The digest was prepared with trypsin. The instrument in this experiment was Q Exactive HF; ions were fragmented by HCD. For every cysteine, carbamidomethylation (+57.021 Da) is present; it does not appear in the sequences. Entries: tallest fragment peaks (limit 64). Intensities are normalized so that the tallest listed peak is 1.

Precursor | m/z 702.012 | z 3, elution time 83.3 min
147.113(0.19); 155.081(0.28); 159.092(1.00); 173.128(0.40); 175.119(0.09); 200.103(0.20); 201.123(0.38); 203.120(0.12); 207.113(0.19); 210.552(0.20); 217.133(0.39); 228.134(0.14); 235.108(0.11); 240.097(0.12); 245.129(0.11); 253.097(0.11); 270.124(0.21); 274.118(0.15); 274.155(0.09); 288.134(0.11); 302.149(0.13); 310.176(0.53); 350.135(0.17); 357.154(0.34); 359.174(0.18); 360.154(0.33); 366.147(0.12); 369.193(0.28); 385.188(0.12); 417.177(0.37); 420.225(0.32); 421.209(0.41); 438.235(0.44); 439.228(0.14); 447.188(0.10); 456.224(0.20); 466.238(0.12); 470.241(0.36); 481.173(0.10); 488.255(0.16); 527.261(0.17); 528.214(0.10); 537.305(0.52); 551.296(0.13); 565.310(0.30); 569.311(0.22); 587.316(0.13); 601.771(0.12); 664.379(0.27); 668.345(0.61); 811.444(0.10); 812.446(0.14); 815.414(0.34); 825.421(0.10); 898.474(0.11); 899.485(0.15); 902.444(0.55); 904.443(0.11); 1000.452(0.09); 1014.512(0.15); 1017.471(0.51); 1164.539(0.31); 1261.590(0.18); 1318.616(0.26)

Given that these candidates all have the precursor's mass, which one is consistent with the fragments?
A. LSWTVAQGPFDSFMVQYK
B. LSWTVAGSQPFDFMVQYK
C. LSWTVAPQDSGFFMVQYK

A fits best.

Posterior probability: 99%
Fragment matches: imm. W 159.092, y5 668.345, y7 902.444, y2 310.176, y4 537.305, y8 1017.471, y3 438.235, y3-NH3 421.209, a2 173.128, int(PF-CO) 217.133, b2 201.123, int(GPFD) 417.177, b4-H2O 470.241, y6 815.414, int(PFD) 360.154, y3-H2O 420.225, y9 1164.539, int(GP) 155.081, b3-H2O 369.193, y11 1318.616, b5-H2O 569.311, int(WT-H2O) 270.124, int(AQ) 200.103, int(SF-CO) 207.113, y1 147.113, int(MVQ) 359.174, y10 1261.590, int(FDS) 350.135, b4 488.255, int(SW) 274.118, int(VQ) 228.134, int(GPF) 302.149, b5 587.316, int(SFM) 366.147, int(SF) 235.108, int(WT) 288.134, int(PF) 245.129, int(PFDS) 447.188, b8-H2O 825.421, int(DSFM) 481.173, y8-NH3 1000.452